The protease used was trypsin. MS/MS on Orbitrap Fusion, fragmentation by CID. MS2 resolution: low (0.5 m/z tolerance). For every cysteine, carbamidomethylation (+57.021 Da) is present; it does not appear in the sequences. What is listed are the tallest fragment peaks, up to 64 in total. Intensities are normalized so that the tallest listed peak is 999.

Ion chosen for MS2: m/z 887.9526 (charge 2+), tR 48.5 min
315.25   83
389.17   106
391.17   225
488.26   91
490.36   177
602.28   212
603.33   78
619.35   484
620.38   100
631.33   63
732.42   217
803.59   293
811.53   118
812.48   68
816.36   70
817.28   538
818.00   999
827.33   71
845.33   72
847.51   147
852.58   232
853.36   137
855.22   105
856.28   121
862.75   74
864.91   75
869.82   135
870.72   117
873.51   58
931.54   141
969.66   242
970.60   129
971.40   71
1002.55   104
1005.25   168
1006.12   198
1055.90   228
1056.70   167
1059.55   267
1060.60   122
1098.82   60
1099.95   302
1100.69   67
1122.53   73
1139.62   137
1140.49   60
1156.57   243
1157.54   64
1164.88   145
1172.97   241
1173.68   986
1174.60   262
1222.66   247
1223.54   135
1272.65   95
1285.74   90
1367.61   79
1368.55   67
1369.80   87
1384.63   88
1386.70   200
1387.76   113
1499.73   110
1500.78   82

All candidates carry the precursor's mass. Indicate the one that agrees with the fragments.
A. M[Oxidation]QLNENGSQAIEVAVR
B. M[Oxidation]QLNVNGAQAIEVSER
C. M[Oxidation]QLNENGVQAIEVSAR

Select B (M[Oxidation]QLNVNGAQAIEVSER). b and y ions matched in the spectrum: 5 for A, 17 for B and 6 for C.

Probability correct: 99%
Ion assignments: b3 389.17, y3 391.17, y4 490.36, b5 602.28, b5 13C 603.33, y5 619.35, y5 13C 620.38, y6 732.42, y7 803.59, a8 816.36, b8-17 827.33, y8 931.54, y9 1002.55, y10 1059.55, y10 13C 1060.60, b11-17 1139.62, b11-17 13C 1140.49, b11 1156.57, b11 13C 1157.54, y11 1173.68, y11 13C 1174.60, y12 1272.65, b12 1285.74, b13-17 1367.61, b13-17 13C 1368.55, b13 1384.63, y13 1386.70, y13 13C 1387.76, y14 1499.73, y14 13C 1500.78